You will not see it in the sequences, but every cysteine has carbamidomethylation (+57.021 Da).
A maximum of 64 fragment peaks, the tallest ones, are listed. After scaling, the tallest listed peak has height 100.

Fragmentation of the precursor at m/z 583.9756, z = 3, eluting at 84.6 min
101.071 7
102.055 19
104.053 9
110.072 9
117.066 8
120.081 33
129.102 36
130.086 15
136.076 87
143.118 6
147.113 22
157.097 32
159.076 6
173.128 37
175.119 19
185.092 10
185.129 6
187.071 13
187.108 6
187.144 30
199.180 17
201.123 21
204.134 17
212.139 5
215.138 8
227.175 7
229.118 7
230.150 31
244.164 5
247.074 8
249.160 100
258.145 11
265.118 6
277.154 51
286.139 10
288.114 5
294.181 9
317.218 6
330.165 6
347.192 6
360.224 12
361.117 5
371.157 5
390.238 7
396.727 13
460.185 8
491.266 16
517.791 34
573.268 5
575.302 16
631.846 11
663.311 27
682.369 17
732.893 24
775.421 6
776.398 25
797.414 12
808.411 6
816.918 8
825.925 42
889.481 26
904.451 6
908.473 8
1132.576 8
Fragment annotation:
  825.925 y14++
  129.102 a2
  517.791 y8++
  120.081 immonium F
  157.097 b2
  732.893 y12++
  175.119 y1
  102.055 immonium E
  682.369 y11++
  575.302 y9++
  396.727 y6++
  797.414 y13++
  631.846 y10++
  258.145 a3
  286.139 b3
  816.918 y14-H2O++
  1132.576 y9-NH3
  330.165 internal-TID
  775.421 y6-NH3
ID: VGETTIDLENRFLSR
Certainty: confident
Intensity explained: 33%; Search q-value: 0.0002; Species: Mus musculus; Precursor neutral mass: 1748.905 Da

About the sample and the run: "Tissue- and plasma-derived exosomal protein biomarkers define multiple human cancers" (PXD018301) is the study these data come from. The study's record names Homo sapiens and Mus musculus. Experimental condition: strain: Pan02 (pancreatic cancer cell line); material: exosomes from cell culture supernatant; extract: sequential ultracentrifugation, tryptic digest. Digestion enzyme: trypsin. Fragmentation by HCD.